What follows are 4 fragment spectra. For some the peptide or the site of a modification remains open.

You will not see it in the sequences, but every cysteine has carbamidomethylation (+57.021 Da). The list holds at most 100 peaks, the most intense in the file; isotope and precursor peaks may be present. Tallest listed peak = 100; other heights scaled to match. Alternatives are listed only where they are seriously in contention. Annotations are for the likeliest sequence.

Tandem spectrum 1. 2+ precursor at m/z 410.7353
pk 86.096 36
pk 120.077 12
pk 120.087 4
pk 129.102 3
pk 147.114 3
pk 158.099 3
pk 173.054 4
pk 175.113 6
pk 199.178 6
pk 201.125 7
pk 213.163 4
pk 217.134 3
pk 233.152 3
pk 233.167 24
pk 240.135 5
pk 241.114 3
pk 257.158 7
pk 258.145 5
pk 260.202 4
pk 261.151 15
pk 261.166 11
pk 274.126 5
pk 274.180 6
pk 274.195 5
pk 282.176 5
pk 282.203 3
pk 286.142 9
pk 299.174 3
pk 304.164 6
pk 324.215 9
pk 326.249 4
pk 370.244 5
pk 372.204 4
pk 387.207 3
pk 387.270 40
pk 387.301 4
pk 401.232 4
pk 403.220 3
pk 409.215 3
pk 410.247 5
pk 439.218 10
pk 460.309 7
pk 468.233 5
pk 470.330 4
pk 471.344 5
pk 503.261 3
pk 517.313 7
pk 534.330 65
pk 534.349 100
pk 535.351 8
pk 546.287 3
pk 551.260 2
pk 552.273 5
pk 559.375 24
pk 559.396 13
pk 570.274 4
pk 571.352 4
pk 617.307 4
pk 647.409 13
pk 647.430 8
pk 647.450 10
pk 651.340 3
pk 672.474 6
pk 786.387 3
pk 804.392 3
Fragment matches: -
Candidate: unidentified

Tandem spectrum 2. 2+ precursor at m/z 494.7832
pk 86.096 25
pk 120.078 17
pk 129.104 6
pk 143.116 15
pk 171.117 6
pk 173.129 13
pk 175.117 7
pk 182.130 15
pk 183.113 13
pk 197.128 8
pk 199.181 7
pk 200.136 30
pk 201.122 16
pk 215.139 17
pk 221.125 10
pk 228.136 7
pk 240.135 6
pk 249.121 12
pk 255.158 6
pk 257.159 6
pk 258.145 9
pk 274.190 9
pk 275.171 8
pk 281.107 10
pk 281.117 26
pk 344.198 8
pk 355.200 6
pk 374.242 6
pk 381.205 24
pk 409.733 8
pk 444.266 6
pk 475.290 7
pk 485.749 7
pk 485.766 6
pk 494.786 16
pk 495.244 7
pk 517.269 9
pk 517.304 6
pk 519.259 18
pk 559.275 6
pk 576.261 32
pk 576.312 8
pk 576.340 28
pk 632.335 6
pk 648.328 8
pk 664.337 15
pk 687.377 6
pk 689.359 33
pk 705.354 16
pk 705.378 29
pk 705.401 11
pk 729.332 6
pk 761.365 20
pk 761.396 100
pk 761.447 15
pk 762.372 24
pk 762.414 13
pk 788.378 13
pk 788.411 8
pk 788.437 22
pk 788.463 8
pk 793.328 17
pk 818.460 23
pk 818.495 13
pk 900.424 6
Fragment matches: y(2) +QK (275.17); y(3) +V (374.24); y(4) +T (475.29); y(5) +T (576.34); y(6) +E (705.38); y(7) +L (818.46); y(7)^2 (409.73); y(1)-18 (129.10); y(2)-18 (257.16); y(2)-17 (258.15); y(6)-18 (687.38); a(2) (143.12); prec^2 (494.79); L/I immonium (86.10)
Candidate: GLLETTVQK - 95%
Modified residues: none; Chemical formula: C43H77N11O15; Monoisotopic mass: 987.5601 Da; Error: -8.3 ppm; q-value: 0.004

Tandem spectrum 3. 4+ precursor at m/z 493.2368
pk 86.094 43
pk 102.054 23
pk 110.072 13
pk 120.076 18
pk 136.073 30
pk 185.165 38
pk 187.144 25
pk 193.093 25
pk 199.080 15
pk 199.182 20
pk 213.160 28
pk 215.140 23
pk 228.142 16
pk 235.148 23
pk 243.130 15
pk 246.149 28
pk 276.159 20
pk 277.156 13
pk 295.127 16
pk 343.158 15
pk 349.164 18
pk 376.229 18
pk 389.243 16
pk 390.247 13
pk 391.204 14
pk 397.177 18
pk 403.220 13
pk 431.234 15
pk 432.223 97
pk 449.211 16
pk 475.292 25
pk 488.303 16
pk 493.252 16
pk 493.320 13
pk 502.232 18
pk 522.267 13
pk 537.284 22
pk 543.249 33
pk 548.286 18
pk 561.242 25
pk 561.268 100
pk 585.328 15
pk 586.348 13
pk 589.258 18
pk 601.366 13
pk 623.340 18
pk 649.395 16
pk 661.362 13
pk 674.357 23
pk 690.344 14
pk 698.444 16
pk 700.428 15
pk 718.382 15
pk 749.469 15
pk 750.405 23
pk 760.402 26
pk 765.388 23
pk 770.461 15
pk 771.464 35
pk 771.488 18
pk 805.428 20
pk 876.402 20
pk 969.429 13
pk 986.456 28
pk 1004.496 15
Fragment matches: -
Candidate: no reliable match

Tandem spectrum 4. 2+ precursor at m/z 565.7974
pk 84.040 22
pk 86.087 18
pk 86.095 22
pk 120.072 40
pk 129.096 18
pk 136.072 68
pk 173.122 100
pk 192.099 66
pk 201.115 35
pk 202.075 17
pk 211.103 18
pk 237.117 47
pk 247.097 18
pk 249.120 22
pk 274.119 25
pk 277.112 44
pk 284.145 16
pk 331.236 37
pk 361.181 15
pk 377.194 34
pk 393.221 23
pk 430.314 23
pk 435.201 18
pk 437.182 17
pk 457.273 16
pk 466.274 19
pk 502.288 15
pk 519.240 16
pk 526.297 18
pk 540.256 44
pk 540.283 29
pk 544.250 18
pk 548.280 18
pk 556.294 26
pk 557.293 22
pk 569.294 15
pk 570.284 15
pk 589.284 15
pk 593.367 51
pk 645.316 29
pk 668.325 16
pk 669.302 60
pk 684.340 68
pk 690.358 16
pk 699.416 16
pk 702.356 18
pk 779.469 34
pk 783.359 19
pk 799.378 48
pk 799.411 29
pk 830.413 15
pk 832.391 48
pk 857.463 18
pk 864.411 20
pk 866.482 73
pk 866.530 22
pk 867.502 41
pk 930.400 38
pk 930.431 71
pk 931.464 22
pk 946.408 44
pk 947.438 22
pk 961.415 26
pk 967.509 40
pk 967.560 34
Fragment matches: -
Candidate: not identified

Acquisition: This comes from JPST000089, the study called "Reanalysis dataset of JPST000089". The sample analysed here came from Homo sapiens. Fibroblast protein digest analysed without prefractionation on a 2 m monolithic silica C18 capillary column, TripleTOF 5600; searched with ProteinPilot, X!Tandem and Comet against UniProt/Swiss-Prot human, 1% FDR by target-decoy. Enzymatic digestion was performed using trypsin. Acquisition was done on TripleTOF 5600.